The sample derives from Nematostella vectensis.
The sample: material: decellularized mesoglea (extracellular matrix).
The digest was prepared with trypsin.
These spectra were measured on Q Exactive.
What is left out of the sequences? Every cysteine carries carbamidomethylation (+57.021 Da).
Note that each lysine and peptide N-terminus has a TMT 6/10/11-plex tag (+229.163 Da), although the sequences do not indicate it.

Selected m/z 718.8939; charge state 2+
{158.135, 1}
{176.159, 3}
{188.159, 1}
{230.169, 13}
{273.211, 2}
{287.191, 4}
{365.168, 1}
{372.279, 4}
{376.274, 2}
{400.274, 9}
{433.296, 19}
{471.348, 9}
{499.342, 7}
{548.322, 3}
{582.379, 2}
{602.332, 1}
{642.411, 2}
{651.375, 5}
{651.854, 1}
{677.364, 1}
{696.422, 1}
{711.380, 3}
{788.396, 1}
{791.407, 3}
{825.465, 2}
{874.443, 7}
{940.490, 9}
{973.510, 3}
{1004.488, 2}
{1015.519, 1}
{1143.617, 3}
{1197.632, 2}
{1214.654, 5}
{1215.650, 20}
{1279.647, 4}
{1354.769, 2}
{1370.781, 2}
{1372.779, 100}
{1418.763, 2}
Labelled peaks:
mz,ion
376.27,y1+ +K
433.30,y2+ +G
548.32,y3+ +D
677.36,y4+ +E
791.41,y5+ +N
287.19,b1+ +G
400.27,b2+ +L
499.34,b3+ +V
1004.49,b7+
874.44,y6-CH4SO+
973.51,y7-CH4SO+
582.38,b4-CH4SO+
696.42,b5-CH4SO+
825.47,b6-CH4SO+
940.49,b7-CH4SO+
372.28,a2+
471.35,a3+
230.17,cleaved tag
First choice: GLVM[Oxidation]NEDGK, probability 0.99
Molecular formula: C55[13C]8H107N13[15N]2O20S
Error: -1.0 ppm
Matched intensity: 38%
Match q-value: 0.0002
Neutral mass: 1435.773 Da